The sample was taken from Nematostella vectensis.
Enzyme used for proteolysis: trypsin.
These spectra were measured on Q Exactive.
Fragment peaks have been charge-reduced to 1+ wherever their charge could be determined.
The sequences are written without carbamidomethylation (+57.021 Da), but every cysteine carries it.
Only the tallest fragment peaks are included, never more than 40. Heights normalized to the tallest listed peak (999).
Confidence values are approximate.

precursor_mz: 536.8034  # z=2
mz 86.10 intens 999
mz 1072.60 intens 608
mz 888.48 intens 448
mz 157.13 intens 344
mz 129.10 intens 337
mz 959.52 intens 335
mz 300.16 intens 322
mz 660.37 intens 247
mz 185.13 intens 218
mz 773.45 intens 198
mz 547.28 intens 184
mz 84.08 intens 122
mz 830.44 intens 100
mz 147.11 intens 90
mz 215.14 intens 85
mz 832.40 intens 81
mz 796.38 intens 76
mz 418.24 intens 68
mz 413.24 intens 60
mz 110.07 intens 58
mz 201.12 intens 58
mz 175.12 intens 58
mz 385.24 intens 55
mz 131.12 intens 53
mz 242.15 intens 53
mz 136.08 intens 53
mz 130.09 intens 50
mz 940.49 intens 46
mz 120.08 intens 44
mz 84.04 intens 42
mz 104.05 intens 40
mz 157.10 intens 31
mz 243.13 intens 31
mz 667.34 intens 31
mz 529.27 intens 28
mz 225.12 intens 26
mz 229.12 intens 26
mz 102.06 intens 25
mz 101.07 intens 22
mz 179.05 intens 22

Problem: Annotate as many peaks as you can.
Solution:
147.11 → y1 +K
418.24 → y3 +RD
547.28 → y4 +E
660.37 → y5 +I
773.45 → y6 +L
888.48 → y7 +D
959.52 → y8 +A
185.13 → b2 +LA
300.16 → b3 +D
413.24 → b4 +L
129.10 → y1-18
130.09 → y1-17
157.13 → a2
385.24 → a4
1072.60 → parent
201.12 → int. DL-28
215.14 → int. IE-28
225.12 → int. IE-18
229.12 → int. DL
243.13 → int. IE
84.04 → imm(E-18)
84.08 → imm(K-17)
86.10 → imm(L/I)
102.06 → imm(E)

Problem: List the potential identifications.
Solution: LADLIERDK (very strong, 99%)